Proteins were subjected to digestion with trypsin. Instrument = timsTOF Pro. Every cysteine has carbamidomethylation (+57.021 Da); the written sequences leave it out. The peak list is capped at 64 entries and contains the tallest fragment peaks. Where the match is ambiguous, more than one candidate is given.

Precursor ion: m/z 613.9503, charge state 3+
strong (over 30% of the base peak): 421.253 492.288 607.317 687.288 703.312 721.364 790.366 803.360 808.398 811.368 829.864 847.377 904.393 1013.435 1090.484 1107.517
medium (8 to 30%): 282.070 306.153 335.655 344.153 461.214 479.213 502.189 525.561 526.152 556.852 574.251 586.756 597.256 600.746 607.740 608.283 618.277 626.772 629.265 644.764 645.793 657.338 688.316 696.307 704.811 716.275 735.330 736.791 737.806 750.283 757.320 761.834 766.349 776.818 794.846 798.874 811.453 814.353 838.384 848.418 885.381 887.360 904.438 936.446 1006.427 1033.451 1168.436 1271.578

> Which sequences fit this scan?
FAVDHYNGQSNDAFVR
Confidence: secure, 99%

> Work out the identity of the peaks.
{"421.253": "y3", "492.288": "y4", "607.317": "y5", "608.283": "p-NH3+++", "721.364": "y6", "761.834": "y13++", "808.398": "y7", "811.368": "y14++", "838.384": "y15-NH3++", "847.377": "b7", "887.360": "b8-NH3", "904.393": "b8", "936.446": "y8", "1090.484": "y10-NH3", "1107.517": "y10"}

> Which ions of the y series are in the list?
y3, y4, y5, y6, y7, y8, y10, y13 and y14.

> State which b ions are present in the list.
b7 and b8.